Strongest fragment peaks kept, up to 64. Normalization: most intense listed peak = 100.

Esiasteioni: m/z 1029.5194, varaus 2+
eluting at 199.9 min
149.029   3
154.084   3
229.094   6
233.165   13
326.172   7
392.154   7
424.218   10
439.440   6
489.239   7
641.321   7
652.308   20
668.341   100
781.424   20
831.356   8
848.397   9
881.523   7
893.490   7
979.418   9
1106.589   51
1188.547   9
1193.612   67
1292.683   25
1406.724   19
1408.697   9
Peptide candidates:
#1 FINNYNVSPVELPFGGYK	probable, 90%
Elemental formula: C98H140N22O27
Precursor mass error: -0.8 ppm
Intensity explained: 84%
Cleavages seen: 8 of 17
From protein: 4-trimethylaminobutyraldehyde dehydrogenase (ALDH9A1, P49189)
Species: Homo sapiens
Neutral mass: 2057.024 Da
Stretches of unproven order: F1-N4, P9-E11, P13-F14, G15-K18
Ions assigned: NN internal = 229.09 | a2 = 233.17 | PVE internal = 326.17 | NNY internal = 392.15 | y4 = 424.22 | b4 = 489.24 | b5 = 652.31 | y6 = 668.34 | y7 = 781.42 | b7-NH3 = 848.40 | y10 = 1106.59 | y11 = 1193.61 | y12 = 1292.68 | y13 = 1406.72

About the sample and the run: Sample species: Homo sapiens. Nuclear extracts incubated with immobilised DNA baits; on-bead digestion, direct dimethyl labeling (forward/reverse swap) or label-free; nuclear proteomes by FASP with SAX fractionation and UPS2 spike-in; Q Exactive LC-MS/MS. Recorded for this sample: material: peripheral blood mononuclear cell nuclear extract; treatment: none (nuclear proteome); extract: nuclear extract, FASP digest; method: label-free, SAX fractionation; fraction: SAX pH 4. Precursor fragmentation: HCD.